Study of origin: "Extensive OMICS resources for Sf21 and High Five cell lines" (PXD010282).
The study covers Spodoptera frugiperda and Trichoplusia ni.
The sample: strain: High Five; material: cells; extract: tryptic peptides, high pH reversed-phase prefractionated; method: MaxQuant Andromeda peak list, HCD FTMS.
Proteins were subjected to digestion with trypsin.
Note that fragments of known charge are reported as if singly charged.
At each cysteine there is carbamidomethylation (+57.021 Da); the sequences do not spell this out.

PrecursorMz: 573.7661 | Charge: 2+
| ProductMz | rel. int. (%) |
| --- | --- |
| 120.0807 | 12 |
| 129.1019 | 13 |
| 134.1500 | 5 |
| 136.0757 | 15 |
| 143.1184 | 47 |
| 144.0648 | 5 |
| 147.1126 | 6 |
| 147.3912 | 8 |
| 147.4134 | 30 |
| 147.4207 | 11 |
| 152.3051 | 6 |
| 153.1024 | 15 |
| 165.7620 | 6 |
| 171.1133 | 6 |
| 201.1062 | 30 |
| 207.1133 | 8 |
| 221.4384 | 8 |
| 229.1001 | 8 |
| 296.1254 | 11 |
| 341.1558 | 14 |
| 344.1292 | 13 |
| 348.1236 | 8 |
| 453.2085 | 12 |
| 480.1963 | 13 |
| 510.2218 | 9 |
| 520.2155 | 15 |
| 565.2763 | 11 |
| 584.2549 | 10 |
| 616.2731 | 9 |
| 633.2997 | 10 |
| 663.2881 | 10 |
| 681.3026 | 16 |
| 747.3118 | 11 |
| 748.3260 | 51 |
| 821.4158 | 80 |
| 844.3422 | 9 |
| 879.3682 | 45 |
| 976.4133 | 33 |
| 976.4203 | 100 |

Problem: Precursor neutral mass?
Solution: The expression (m/z − 1.00728) × 2 evaluates to 1145.518 Da.

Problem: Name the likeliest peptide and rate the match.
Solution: GIPMDISHYN, very strong, 99%

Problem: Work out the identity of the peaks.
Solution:
976.4203  y8
748.3260  y6
143.1184  a2
879.3682  y7
201.1062  int PM-CO
681.3026  int PMDISH
520.2155  y4
136.0757  immonium Y
153.1024  b2-H2O
344.1292  int PMD
480.1963  y8-NH3²⁺
453.2085  int DISH
296.1254  y2
633.2997  y5
616.2731  y5-NH3
229.1001  int PM
171.1133  b2

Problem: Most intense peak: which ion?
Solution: m/z 976.4203 is identified as y8, representing the last 8 residues (PMDISHYN), charge 1+.

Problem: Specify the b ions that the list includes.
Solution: b2.

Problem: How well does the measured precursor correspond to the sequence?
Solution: The m/z should be 573.7660 in theory, so the error is +0.1 ppm.